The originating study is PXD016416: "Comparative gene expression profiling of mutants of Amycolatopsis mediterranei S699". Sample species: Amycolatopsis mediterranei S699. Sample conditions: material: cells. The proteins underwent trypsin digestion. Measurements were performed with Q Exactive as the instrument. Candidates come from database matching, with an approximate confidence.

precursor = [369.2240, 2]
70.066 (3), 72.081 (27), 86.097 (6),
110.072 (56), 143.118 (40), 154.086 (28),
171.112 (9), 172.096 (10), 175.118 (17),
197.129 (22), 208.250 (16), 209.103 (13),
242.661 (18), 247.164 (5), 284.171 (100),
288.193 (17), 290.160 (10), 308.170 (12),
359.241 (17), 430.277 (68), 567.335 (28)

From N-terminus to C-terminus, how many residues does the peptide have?
7 residues.

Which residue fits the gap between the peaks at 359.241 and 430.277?
Gap: 71.036 | Match: alanine (A) | Residue mass: 71.037

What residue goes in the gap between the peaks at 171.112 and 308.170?
The separation is 137.058, consistent with histidine (H) at residue mass 137.059.

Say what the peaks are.
y(1)	175.118
y(3)	359.241
y(4)	430.277
y(5)	567.335
y(5)^2	284.171
b(2)	171.112
b(3)	308.170
b(3)-H2O	290.160
a(2)	143.118
internal HA	209.103
Imm-V	72.081
Imm-L/I	86.097
Imm-H	110.072

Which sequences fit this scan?
AVHALAR
P(correct): 95%

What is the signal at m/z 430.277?
Peak at m/z 430.277, assigned y(4): the last 4 residues (ALAR), charge 1+.